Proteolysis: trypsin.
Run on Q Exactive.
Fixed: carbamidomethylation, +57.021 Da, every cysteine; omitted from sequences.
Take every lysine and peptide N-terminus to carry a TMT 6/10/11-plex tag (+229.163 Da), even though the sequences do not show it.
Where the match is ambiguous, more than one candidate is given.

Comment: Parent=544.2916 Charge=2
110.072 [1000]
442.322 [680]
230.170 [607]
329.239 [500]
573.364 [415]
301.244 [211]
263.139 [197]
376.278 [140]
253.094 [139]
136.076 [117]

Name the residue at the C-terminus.
F = phenylalanine.

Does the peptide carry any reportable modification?
No, there is none to report.

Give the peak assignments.
110.072,immonium H
230.170,intact tag
253.094,internal HD
263.139,y2+
301.244,a1+
329.239,b1+
442.322,b2+
573.364,b3+

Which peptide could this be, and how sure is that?
* VIMHDPF (prob. 0.95)

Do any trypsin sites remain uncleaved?
None present.